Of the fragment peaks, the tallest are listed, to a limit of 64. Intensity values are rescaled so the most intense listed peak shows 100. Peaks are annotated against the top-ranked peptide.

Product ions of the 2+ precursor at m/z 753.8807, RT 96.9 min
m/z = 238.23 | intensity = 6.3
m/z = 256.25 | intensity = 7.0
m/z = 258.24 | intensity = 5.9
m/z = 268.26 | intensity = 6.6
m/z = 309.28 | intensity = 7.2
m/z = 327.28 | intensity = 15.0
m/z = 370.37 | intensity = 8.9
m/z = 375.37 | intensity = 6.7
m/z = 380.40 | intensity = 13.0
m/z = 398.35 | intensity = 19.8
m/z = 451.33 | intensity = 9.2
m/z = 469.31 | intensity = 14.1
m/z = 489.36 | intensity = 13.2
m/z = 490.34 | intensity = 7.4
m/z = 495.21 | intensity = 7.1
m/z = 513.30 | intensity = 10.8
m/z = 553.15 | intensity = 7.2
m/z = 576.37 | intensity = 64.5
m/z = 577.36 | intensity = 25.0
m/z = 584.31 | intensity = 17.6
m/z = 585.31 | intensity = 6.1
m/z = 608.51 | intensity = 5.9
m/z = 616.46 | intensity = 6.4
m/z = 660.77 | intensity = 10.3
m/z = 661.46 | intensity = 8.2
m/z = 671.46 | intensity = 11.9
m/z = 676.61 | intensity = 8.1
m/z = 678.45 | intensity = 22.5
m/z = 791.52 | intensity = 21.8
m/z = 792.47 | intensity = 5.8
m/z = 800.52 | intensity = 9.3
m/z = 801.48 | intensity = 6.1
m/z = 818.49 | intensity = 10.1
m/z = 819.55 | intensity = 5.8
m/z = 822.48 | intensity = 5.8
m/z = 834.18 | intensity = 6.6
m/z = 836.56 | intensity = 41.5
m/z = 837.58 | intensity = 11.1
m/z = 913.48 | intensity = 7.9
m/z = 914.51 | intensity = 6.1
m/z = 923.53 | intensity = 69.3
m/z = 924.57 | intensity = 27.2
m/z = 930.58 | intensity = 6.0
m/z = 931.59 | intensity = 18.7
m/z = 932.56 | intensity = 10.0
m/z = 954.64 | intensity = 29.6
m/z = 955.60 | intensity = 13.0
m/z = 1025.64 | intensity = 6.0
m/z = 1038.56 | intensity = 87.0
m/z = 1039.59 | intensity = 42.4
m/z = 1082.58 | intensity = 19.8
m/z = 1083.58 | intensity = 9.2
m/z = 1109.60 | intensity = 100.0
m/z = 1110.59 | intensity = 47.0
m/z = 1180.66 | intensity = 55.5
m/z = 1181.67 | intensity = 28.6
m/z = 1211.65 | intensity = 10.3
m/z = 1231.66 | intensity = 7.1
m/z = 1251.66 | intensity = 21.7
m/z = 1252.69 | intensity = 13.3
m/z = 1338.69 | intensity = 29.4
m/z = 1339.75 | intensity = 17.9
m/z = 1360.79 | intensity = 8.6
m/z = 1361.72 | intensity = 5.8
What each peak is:
  375.37 y(3) +VEK
  489.36 y(4) +N
  576.37 y(5) +S
  836.56 y(7) +FI
  923.53 y(8) +S
  1038.56 y(9) +D
  1109.60 y(10) +A
  1180.66 y(11) +A
  1251.66 y(12) +A
  1338.69 y(13) +S
  256.25 b(3) +APS
  327.28 b(4) +A
  398.35 b(5) +A
  469.31 b(6) +A
  584.31 b(7) +D
  931.59 b(10) +SFI
  1231.66 b(13) +SNV
  1360.79 b(14) +E
  258.24 y(2)-H2O
  238.23 b(3)-H2O
  309.28 b(4)-H2O
  380.40 b(5)-H2O
  451.33 b(6)-H2O
  913.48 b(10)-H2O
  671.46 b(8) or y(6)-H2O
  818.49 b(9) or y(7)-H2O
  577.36 y(5) iso1
  585.31 b(7) iso1
  837.58 y(7) iso1
  924.57 y(8) iso1
  932.56 b(10) iso1
  1039.59 y(9) iso1
  1110.59 y(10) iso1
  1181.67 y(11) iso1
  1252.69 y(12) iso1
  1339.75 y(13) iso1
  1361.72 b(14) iso1
Rank 1: APSAAADSFISNVEK
Probability correct: 90%
PTMs: none; Theoretical neutral mass: 1505.7362 Da; Error: +7.1 ppm; Source protein: Phosphate regulon protein (B9G79_05510, A0A1Z3N6G7); Location: 267-281; Measured neutral mass: 1505.747 Da

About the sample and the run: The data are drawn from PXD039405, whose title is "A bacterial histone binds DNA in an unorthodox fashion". Sample details: organism: Bdellovibrio bacteriovorus; material: cells; extract: sucrose gradient top fraction (soluble cytosolic proteins); method: LTQ Orbitrap Velos, CID, 120 min stepped gradient. The digestion used trypsin. Fragmentation method: CID. Low-resolution MS/MS; allow 0.5 m/z on fragment masses.